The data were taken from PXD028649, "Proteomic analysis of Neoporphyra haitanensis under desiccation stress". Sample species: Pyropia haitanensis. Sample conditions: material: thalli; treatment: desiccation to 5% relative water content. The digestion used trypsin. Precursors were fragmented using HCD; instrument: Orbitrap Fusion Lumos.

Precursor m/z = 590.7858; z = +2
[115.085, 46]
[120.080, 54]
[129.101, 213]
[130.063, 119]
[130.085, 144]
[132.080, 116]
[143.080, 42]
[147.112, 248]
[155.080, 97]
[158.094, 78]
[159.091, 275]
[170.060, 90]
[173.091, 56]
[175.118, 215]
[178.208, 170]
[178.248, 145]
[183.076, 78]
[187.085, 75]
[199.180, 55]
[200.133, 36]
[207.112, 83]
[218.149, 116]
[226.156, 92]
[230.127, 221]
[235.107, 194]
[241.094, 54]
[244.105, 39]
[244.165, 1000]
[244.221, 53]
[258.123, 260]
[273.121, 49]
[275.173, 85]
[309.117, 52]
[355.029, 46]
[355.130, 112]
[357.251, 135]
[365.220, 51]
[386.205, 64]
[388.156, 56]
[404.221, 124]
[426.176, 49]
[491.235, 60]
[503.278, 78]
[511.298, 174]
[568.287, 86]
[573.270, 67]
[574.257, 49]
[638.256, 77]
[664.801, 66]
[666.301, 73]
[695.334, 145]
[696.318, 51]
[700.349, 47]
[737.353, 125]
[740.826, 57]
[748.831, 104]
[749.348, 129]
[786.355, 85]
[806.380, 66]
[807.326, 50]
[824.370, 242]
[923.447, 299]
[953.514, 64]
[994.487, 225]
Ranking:
1. WAVEYQEGAK (confidence 0.99)
Formula: C54H77N13O17 | Theoretical neutral mass: 1179.5560 Da | Error: +0.9 ppm | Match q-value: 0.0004 | Neutral mass: 1179.557 Da | Order not shown by the fragments: Y5-Q6
Fragment matches:
147.112	y1
218.149	y2
275.173	y3
404.221	y4
695.334	y6
824.370	y7
923.447	y8
994.487	y9
258.123	b2
129.101	y1-H2O
130.085	y1-NH3
386.205	y4-H2O
806.380	y7-H2O
230.127	a2
159.091	imm. W